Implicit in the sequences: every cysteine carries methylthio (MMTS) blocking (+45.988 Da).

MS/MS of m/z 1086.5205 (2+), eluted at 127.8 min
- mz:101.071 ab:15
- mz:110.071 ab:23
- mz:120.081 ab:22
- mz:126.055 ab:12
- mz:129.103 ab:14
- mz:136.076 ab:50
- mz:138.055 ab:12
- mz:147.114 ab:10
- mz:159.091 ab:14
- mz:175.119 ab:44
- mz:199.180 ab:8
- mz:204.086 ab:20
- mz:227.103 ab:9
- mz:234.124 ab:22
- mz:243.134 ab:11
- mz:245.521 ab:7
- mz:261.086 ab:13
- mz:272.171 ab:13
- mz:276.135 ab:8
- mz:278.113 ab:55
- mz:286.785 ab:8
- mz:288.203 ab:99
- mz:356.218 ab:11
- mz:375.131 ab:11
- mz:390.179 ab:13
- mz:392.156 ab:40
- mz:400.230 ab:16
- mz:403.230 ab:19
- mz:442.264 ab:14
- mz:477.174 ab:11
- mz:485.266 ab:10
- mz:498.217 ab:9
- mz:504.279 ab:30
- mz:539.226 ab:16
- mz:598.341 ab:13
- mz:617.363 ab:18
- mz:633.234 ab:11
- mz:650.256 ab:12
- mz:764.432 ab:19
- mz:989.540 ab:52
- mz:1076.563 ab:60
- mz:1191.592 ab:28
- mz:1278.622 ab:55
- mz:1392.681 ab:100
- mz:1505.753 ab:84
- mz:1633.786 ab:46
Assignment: YNNFQLNSDSPQFLTDLR
Confidence: 99%
Other possibilities: none found
Modified residues: none; Formula: C96H142N26O32; Matched intensity: 73%; Bond coverage: 15 of 17; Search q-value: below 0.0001; Source protein: SEC24 homolog D, COPII coat complex component (SEC24D, A0A8V0XSA6); Location: 667-684; Observed mass: 2171.026 Da; Order taken from the database: Y1-N2, P11-Q12
Ions assigned: 1392.681 (y(12)) | 288.203 (y(2)) | 1505.753 (y(13)) | 1076.563 (y(9)) | 278.113 (b(2)) | 1278.622 (y(11)) | 989.540 (y(8)) | 136.076 (imm Y) | 175.119 (y(1)) | 392.156 (b(3)) | 504.279 (y(4)) | 1191.592 (y(10)) | 120.081 (imm F) | 403.230 (y(3)) | 764.432 (y(6)) | 617.363 (y(5)) | 539.226 (b(4)) | 101.071 (imm Q) | 390.179 (internal NFQ) | 261.086 (b(2)-NH3) | 650.256 (b(5)-NH3) | 375.131 (b(3)-NH3) | 276.135 (internal FQ)

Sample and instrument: The sample was taken from Gallus gallus. Recorded for this sample: strain: specific-pathogen-free White Leghorn; material: spleen; time: 4 days post-infection. Protease: trypsin. Instrument for these spectra: Q Exactive.